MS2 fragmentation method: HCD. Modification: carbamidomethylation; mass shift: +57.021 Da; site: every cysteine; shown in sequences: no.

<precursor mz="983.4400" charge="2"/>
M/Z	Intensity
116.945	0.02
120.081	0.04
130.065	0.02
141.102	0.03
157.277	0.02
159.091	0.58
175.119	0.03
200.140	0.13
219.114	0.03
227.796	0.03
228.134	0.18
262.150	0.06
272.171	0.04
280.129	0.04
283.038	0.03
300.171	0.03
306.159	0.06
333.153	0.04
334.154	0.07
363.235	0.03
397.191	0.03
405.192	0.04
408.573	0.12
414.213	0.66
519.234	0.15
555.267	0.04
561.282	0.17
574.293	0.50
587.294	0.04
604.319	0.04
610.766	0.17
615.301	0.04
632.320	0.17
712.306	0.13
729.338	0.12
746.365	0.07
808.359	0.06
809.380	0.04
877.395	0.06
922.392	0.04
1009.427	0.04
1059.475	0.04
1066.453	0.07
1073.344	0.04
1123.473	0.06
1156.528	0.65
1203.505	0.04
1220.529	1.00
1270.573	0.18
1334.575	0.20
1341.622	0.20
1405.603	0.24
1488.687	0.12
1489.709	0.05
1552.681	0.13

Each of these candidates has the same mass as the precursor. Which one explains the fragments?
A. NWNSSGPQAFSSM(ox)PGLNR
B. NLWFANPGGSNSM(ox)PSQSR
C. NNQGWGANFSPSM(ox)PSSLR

B, peptide NLWFANPGGSNSM(ox)PSQSR.

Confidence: 90%
Marked peaks:
m/z 175.12: y1
m/z 262.15: y2
m/z 574.29: y5
m/z 808.36: y7
m/z 922.39: y8
m/z 1009.43: y9
m/z 1066.45: y10
m/z 1123.47: y11
m/z 1220.53: y12
m/z 610.77: y12(2+)
m/z 1334.58: y13
m/z 1405.60: y14
m/z 1552.68: y15
m/z 228.13: b2
m/z 414.21: b3
m/z 561.28: b4
m/z 632.32: b5
m/z 746.37: b6
m/z 1059.48: y11-64
m/z 1156.53: y12-64
m/z 1203.51: y12-17
m/z 1270.57: y13-64
m/z 1488.69: y15-64
m/z 397.19: b3-17
m/z 615.30: b5-17
m/z 729.34: b6-17
m/z 200.14: a2
m/z 604.32: a5
m/z 219.11: FA internal
m/z 300.17: LW internal
m/z 306.16: WF-28 internal
m/z 333.15: FAN internal
m/z 334.15: WF internal
m/z 405.19: WFA internal
m/z 519.23: WFAN internal
m/z 120.08: imm. F
m/z 159.09: imm. W